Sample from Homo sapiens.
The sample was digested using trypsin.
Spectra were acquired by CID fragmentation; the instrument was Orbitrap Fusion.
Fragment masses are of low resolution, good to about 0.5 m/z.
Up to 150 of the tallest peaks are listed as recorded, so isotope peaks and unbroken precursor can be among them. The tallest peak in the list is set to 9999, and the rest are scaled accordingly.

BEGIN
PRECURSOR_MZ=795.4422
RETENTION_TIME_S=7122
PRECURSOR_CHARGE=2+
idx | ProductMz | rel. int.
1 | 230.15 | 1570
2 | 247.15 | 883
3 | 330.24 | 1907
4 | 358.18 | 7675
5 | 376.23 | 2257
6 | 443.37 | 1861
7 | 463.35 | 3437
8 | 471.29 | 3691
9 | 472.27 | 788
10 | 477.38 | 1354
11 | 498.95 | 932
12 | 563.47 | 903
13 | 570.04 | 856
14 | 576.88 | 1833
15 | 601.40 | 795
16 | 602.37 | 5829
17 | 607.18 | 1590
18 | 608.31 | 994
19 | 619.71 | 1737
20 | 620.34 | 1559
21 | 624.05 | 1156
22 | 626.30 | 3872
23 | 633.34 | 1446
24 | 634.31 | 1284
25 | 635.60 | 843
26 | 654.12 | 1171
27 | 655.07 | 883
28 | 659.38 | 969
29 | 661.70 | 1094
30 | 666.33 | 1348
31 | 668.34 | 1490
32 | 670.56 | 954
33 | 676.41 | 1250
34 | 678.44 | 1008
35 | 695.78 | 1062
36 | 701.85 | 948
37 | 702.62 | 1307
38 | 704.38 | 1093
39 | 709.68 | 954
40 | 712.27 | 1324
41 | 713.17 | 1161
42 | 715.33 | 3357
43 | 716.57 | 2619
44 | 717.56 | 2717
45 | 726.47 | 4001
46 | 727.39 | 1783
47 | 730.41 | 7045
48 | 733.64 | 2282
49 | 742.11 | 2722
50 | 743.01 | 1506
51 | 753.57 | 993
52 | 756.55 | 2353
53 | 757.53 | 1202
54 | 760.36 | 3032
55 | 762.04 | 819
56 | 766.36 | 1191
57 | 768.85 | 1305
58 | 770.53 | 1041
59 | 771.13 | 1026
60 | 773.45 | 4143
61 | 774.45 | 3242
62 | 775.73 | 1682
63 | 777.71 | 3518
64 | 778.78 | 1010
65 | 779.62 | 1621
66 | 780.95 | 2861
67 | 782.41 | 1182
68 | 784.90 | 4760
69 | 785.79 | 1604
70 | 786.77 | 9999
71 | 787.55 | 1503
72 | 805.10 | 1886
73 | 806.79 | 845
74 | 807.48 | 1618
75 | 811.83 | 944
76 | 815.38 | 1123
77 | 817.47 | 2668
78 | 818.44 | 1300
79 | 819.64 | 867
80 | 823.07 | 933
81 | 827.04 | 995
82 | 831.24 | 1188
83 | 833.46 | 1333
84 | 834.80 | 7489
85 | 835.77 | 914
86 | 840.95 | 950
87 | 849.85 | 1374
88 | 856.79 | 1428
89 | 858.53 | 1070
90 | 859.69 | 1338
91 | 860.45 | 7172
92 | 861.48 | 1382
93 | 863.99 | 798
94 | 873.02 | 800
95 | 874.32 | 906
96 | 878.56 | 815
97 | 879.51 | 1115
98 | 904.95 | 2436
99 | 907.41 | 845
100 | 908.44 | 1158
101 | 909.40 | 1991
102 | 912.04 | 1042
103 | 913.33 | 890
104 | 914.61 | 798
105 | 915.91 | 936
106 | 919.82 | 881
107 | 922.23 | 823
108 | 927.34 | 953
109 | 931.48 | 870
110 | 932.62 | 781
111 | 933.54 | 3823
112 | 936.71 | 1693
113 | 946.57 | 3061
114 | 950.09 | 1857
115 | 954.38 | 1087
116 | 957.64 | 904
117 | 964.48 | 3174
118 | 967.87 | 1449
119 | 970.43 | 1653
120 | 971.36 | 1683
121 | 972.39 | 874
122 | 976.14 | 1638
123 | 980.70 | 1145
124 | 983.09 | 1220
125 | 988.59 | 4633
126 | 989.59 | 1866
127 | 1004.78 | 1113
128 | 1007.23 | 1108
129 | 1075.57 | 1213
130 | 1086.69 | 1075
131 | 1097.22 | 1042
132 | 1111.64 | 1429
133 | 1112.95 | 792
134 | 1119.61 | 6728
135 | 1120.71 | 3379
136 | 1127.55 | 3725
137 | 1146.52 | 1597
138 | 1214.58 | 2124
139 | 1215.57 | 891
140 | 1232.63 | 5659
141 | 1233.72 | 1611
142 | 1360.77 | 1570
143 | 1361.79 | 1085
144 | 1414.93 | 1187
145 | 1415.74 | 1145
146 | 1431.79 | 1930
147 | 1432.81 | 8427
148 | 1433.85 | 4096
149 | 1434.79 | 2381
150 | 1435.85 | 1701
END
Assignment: [TMT6plex]-QLMQSFYSK[TMT6plex]
Conf.: confident, 99%
Chemical formula: C67[13C]8H118N14[15N]2O19S; Bond coverage: 8 of 8; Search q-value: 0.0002; Protein match: Homeobox protein cut-like 1 (CUX1, P39880); Position in protein: 487-495; Protein's organism: Homo sapiens; Residues the ladder does not order: none
Marked peaks: 330.24 a1, 358.18 b1, 376.23 y1, 443.37 a2, 463.35 y2, 471.29 b2, 472.27 b2 isotope, 602.37 b3, 626.30 y3, 730.41 b4, 773.45 y4, 786.77 prec-H2O++, 817.47 b5, 818.44 b5 isotope, 860.45 y5, 861.48 y5 isotope, 964.48 b6, 988.59 y6, 989.59 y6 isotope, 1119.61 y7, 1120.71 y7 isotope, 1127.55 b7, 1214.58 b8, 1232.63 y8, 1233.72 y8 isotope